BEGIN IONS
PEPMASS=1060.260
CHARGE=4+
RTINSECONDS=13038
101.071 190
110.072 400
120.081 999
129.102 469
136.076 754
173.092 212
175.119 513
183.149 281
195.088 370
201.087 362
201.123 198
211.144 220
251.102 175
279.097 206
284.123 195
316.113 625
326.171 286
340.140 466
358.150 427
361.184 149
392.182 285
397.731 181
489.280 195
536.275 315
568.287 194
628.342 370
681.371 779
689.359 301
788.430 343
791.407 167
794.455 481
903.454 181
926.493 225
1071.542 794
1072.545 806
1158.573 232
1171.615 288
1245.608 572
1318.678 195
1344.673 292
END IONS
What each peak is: [(175.119, "y1 +R"), (361.184, "y3 +AD"), (489.280, "y4 +K"), (689.359, "y6 +AE"), (788.430, "y7 +V"), (903.454, "y8 +D"), (1071.542, "y10 +PA"), (536.275, "y10^2"), (1158.573, "y11 +S"), (1245.608, "y12 +S"), (1344.673, "y13 +V"), (195.088, "b2 +HG"), (358.150, "b3 +Y"), (568.287, "b5 +PL"), (681.371, "b6 +I"), (794.455, "b7 +I"), (397.731, "b7^2"), (1072.545, "b9 +YD"), (1171.615, "b10 +V"), (1318.678, "b11 +F"), (340.140, "b3-18"), (173.092, "AE-28 internal"), (183.149, "PL-28 internal"), (201.087, "AE internal"), (211.144, "PL internal"), (251.102, "YD-28 internal"), (279.097, "YD internal"), (284.123, "PDA internal"), (392.182, "IYD internal"), (101.071, "immonium Q"), (110.072, "immonium H"), (120.081, "immonium F"), (136.076, "immonium Y")]
Leading candidate: HGYPLIIYDVFPDAC[Carbamidomethyl]KEFQDAGEQVVSSPADVAEKADR as its M+1 isotope
Conf.: 0.85
PTMs: carbamidomethylation on C15; Calculated mass: 4236.0110 Da; Matched intensity: 84%; Bond coverage: 18 of 37; Species: Homo sapiens; Neutral mass: 4237.011 Da (M+1 peak); Order taken from the database: H1-G2, P4-L5, Y8-D9, P12-V25, P29-A30, A33-E34, A36-D37

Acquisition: In terms of species, the sample is from Homo sapiens. Conditions of this sample: material: primary fibroblasts; treatment: untreated control; extract: cytoplasmic fraction; method: LC-MS/MS data-dependent, Q Exactive, label-free. Digestion was done with trypsin. Fragmentation used: HCD.